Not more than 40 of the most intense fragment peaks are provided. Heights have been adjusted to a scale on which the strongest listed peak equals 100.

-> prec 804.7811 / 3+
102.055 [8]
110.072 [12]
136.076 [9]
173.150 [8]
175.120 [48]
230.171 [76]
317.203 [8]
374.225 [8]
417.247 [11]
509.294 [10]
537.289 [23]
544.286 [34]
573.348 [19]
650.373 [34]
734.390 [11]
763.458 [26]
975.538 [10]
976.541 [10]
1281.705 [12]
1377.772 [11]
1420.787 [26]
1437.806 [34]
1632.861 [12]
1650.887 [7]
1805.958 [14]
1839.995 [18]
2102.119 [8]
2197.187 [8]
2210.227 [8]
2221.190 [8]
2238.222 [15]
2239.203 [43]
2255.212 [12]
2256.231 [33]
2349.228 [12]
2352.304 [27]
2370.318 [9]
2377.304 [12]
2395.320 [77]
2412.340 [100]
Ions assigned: y1 = 175.120, y3 = 417.247, y4 = 573.348, y10 = 1437.806, b1 = 317.203, b2 = 374.225, b3 = 537.289, b4 = 650.373, b5 = 763.458, b7 = 975.538, b13 = 1839.995, b16 = 2238.222, y10-NH3 = 1420.787, y12-NH3 = 1632.861, b16-NH3 = 2221.190, a3 = 509.294, a16 = 2210.227, precursor = 2412.340, immonium E = 102.055, immonium Y = 136.076, cleaved tag = 230.171, b7 isotope = 976.541
Suggested sequence: (tmt)-SGYLLPDTK(tmt)AYGDRIER
Match confidence: confident, 99%
Modifications: a TMT 6/10/11-plex tag on the N-terminus and a TMT 6/10/11-plex tag on K9; Elemental formula: C102[13C]8H176N26[15N]2O32; Monoisotopic mass: 2411.3215 Da; Explained intensity: 60%; Backbone bonds with an ion: 9 of 16; Source protein: Endoplasmin (HSP90B1, P14625); Location: 725-741; Residues whose order the peaks leave open: P6-D7, T8-D13, I15-E16

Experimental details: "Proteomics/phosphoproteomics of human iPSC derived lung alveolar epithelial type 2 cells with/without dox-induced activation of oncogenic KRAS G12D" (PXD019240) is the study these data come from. The sample material stems from Homo sapiens. Sample details: strain: iPSC line with NKX2-1 GFP and SFTPC tdTomato reporters; material: iPSC-derived alveolar epithelial type 2 cells; genotype: doxycycline-inducible KRAS G12D in AAVS1; extract: whole proteome; tmt mix: doxycycline vs vehicle. The peptides come from proteins digested with trypsin. MS used: Q Exactive HF-X. The software merged each recognised isotope cluster into one peak at charge 1.